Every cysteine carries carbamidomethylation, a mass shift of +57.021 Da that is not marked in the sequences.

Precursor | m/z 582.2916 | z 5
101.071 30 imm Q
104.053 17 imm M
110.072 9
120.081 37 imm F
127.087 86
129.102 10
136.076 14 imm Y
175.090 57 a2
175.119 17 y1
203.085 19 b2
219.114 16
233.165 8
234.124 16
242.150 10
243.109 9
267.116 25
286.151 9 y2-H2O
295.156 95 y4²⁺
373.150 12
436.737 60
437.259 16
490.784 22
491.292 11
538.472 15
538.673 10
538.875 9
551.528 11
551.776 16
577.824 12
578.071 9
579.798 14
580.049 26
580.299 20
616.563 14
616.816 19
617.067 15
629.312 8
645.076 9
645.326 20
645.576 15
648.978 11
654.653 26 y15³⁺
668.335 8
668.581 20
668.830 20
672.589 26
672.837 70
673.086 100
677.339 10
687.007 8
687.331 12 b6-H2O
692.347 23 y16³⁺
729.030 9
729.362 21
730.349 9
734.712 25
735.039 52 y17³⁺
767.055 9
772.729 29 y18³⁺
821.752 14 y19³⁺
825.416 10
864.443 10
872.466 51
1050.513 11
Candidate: AMQNFLQLPEAERDRIYQDERER
Estimated confidence: 90%
Chemical formula: C123H195N39O41S; Calculated mass: 2906.4093 Da; Intensity explained: 32%; Backbone bonds with an ion: 8 of 22; Stretches of unproven order: A1-M2, Q3-N4, P9-D19, E20-E22

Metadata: In terms of species, the sample is from Homo sapiens. Sample details: extract: whole proteome; method: triplex SILAC (light/medium/heavy), basic reversed-phase fractionation, Q Exactive; silac mix: light DMSO, medium lenalidomide 1 uM, heavy lenalidomide 10 uM; fraction: 10. Proteins were digested with trypsin. Acquired with HCD fragmentation.